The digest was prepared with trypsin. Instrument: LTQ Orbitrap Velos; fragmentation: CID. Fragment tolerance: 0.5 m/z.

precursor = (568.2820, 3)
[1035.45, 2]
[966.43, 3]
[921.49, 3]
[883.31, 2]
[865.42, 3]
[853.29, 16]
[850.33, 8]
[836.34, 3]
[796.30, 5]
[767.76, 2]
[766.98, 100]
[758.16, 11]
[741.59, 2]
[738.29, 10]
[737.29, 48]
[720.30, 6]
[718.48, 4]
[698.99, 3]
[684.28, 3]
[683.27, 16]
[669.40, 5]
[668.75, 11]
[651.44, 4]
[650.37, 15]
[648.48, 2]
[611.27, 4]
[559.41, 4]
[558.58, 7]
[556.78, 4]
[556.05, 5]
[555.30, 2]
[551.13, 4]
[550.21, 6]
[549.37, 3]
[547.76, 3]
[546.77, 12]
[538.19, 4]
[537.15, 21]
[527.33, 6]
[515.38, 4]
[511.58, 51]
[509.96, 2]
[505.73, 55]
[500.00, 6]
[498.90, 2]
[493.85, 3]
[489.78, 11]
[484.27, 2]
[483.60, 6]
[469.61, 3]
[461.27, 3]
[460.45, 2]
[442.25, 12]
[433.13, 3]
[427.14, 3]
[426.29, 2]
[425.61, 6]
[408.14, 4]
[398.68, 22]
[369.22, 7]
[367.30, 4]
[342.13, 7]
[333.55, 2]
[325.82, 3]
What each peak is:
408.14,y3
537.15,y4
650.37,y5
737.29,y6
850.33,y7
425.61,y7(2+)
489.78,y8(2+)
546.77,y9(2+)
668.75,y11(2+)
766.98,y13(2+)
367.30,b4
853.29,b8
427.14,b8(2+)
966.43,b9
1035.45,b10-H2O
538.19,y4 13C
651.44,y5 13C
738.29,y6 13C
Top hit: GLPVDENQLSLEM(+15.99)NK - 0.99
PTMs: oxidation on M13
Elemental formula: C71H119N19O27S
Calculated mass: 1701.8244 Da
Explained intensity: 47%
Backbone bonds with an ion: 9 of 14
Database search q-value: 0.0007
Measured neutral mass: 1701.824 Da
Residues the ladder does not order: G1-L2, P3-V4, D5-E6, M13-K15